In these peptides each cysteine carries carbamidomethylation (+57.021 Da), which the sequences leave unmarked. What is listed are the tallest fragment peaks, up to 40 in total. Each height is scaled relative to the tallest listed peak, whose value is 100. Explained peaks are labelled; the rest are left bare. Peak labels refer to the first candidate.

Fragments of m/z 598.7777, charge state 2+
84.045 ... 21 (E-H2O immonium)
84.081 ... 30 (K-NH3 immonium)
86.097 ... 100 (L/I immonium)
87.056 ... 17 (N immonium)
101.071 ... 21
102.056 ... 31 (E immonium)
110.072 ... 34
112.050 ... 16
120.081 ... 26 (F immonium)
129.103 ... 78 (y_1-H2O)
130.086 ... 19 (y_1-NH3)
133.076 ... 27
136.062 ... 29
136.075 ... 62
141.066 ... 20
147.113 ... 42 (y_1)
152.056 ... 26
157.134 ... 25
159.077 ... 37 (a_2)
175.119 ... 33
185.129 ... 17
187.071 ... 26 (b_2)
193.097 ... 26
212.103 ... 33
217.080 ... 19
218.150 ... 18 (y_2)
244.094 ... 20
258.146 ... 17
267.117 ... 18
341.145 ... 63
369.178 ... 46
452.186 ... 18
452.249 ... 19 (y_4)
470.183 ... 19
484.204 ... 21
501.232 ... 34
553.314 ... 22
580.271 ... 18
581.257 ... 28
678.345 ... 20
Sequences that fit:
1. GENEDSISFAK	probable
Chemical formula: C50H77N13O21
Calculated mass: 1195.5357 Da
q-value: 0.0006
Protein match: Phospholipid/glycerol acyltransferase domain-containing protein (acl-5, Q21812)
Residues: 390-400
Neutral mass: 1195.541 Da

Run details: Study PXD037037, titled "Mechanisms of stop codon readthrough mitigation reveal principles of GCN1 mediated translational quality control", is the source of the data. Species in the dataset: Caenorhabditis elegans and Homo sapiens. Proteins were proteolysed with trypsin. Precursors were fragmented using HCD; instrument: Q Exactive HF.